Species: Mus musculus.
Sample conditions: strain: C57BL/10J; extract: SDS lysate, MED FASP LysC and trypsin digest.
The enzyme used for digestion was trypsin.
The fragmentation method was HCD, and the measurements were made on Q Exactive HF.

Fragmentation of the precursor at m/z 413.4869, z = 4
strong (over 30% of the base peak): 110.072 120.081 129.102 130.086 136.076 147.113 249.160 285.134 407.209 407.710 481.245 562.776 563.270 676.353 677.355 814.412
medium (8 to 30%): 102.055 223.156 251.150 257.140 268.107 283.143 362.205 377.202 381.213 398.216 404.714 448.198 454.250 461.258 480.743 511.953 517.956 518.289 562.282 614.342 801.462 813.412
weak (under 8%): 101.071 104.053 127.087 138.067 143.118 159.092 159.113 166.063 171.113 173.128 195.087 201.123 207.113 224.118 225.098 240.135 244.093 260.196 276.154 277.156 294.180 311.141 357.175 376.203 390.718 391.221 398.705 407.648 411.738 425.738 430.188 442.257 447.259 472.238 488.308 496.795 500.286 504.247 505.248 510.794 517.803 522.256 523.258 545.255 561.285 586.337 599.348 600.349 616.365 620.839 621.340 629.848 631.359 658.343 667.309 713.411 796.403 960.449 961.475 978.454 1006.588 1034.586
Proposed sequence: VWRLTGHGLIHSFK (prob. 0.99)
Molecular formula: C78H119N23O17
Error: +1.9 ppm
Backbone bonds with an ion: 9 of 13
Protein match: DmX-like protein 2 (Dmxl2, Q8BPN8)
Stretches of unproven order: W2-R3, L4-G6, I10-H11
Interpreted peaks:
110.072	Imm-H
129.102	y(1)-H2O
147.113	y(1)
130.086	y(1)-NH3
120.081	Imm-F
518.289	y(13)^3 13C
517.956	y(13)^3
454.250	b(8)^2
801.462	y(7)
381.213	y(3)
510.794	b(9)^2
631.359	y(5)
277.156	y(2)-NH3
294.180	y(2)
713.411	b(6)
425.738	b(7)^2
159.092	Imm-W
442.257	b(3)